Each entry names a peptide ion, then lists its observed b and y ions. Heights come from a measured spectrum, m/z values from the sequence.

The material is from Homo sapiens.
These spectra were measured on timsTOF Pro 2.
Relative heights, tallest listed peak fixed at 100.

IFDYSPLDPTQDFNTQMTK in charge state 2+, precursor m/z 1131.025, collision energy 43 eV
376.187,57 (b3)
379.201,48 (y3)
507.260,67 (y4)
539.250,57 (b4)
608.307,75 (y5)
626.282,100 (b5)
723.335,31 (b6)
836.419,8 (b7)
869.419,36 (y7)
951.446,64 (b8)
1112.504,50 (y9)
1149.546,54 (b10)
1213.552,34 (y10)
1277.605,49 (b11)
1310.604,35 (y11)
1392.632,24 (b12)
1425.631,52 (y12)
1635.768,42 (y14)

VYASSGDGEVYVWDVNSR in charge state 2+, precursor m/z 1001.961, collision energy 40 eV
262.151,100 (y2)
263.139,38 (b2)
334.176,82 (b3)
376.194,93 (y3)
421.208,52 (b4)
475.262,49 (y4)
508.240,62 (b5)
590.289,57 (y5)
680.289,49 (b7)
737.310,33 (b8)
776.369,43 (y6)
866.353,45 (b9)
875.437,98 (y7)
965.421,65 (b10)
1038.500,57 (y8)
1128.484,45 (b11)
1137.569,18 (y9)
1227.553,37 (b12)
1323.633,47 (y11)
1413.632,10 (b13)
1528.659,39 (b14)
1669.745,42 (y15)

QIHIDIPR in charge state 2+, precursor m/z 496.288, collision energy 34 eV
272.172,100 (y2)
385.256,94 (y3)
500.283,63 (y4)
613.367,49 (y5)
750.426,59 (y6)

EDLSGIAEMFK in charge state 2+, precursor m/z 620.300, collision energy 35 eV
245.077,53 (b2)
294.181,79 (y2)
358.161,25 (b3)
425.222,25 (y3)
445.193,57 (b4)
615.298,41 (b6)
625.301,100 (y5)
738.385,57 (y6)
795.407,59 (y7)
882.439,55 (y8)
995.523,36 (y9)

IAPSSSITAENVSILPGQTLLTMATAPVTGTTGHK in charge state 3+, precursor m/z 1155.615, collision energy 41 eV
543.277,48 (b6)
543.289,27 (y5)
600.310,77 (y6)
656.361,95 (b7)
701.358,60 (y7)
757.409,100 (b8)
828.446,67 (b9)
897.479,99 (y9)
957.489,33 (b10)
968.516,44 (y10)
991.522,93 (y20^2)
1048.064,58 (y21^2)
1069.564,59 (y11)
1140.601,78 (y12)
1148.122,52 (y23^2)
1319.199,70 (y26^2)
1354.718,55 (y27^2)
1370.716,85 (b14)
1405.242,44 (y28^2)
1483.800,77 (b15)
1548.816,82 (y31^2)

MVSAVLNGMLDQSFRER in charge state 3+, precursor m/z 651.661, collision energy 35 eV
318.148,37 (b3)
601.338,43 (b6)
607.331,42 (y4)
733.364,32 (y12^2)
782.899,21 (y13^2)
822.422,17 (y6)
861.933,100 (y15^2)
903.443,32 (b9)
911.467,42 (y16^2)
937.449,14 (y7)

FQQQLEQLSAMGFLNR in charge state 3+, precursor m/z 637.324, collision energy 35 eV
276.134,22 (b2)
289.162,36 (y2)
369.192,44 (y6^2)
402.246,54 (y3)
404.193,54 (b3)
532.251,44 (b4)
549.314,24 (y4)
606.336,4 (y5)
645.336,80 (b5)
737.376,18 (y6)
774.378,67 (b6)
808.413,67 (y7)
895.445,100 (y8)
902.437,52 (b7)
1008.530,18 (y9)
1136.588,13 (y10)
1378.715,23 (y12)

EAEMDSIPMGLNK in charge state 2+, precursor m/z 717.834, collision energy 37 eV
261.156,9 (y2)
330.130,100 (b3)
374.240,35 (y3)
431.261,56 (y4)
562.302,48 (y5)
659.354,56 (y6)
663.229,30 (b6)
772.439,11 (y7)
776.313,42 (b7)
859.471,35 (y8)
974.498,50 (y9)
1105.538,30 (y10)
1234.581,30 (y11)

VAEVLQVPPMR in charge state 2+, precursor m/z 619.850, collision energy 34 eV
300.155,91 (b3)
500.265,69 (y4)
512.308,45 (b5)
599.333,39 (y5)
640.366,18 (b6)
727.392,100 (y6)
840.476,67 (y7)
939.544,54 (y8)
1068.587,11 (y9)
1139.624,45 (y10)